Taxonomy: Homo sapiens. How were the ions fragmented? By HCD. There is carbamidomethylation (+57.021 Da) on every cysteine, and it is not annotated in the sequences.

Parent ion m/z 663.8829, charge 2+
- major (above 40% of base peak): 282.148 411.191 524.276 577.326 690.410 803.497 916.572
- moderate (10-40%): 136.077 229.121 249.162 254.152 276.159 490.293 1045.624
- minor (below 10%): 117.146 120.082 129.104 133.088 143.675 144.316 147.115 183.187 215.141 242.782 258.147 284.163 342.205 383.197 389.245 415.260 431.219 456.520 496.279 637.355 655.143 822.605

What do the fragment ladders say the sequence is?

In neutral form, the 2+ precursor at m/z 663.8829 has a mass of 1325.751 Da.

y series, C-terminal end first, starting from the mass of water plus a proton (19.018):
y1 147.115: +128.097 = K
y2 276.159: +129.044 = E
y3 389.245: +113.086 = L/I
y4 490.293: +101.048 = T
y5 577.326: +87.033 = S
y6 690.410: +113.084 = L/I
y7 803.497: +113.087 = L/I
y8 916.572: +113.075 = L/I
y9 1045.624: +129.052 = E
What remains between the final y ion and the whole peptide (MH+)? 281.13 = a stretch that the mass alone does not identify

Start at 1.007 (a proton) and follow the b series from the N-terminus:
b(n) 282.148: +281.141 = a stretch that the mass alone does not identify
b(n) 411.191: +129.043 = E
b(n) 524.276: +113.085 = L/I
b(n) 637.355: +113.079 = L/I

Combined: (281.141 Da)ELLLSTLEK. These steps give only the mass of each gap. I and L are not distinguished.

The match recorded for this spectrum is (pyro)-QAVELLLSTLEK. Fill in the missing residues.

- (pyro)-QAV: calculated 281.138, observed 281.141
Whole peptide: calculated 1325.744 Da, measured 1325.751.

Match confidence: almost certain
Fragment annotation: 129.104 = y1-H2O | 147.115 = y1 | 215.141 = internal-TL | 229.121 = internal-VE | 254.152 = a3 | 258.147 = y2-H2O | 276.159 = y2 | 282.148 = b3 | 342.205 = internal-VEL | 383.197 = a4 | 389.245 = y3 | 411.191 = b4 | 415.260 = internal-LLST | 431.219 = internal-STLE | 490.293 = y4 | 496.279 = a5 | 524.276 = b5 | 577.326 = y5 | 637.355 = b6 | 690.410 = y6 | 803.497 = y7 | 916.572 = y8 | 1045.624 = y9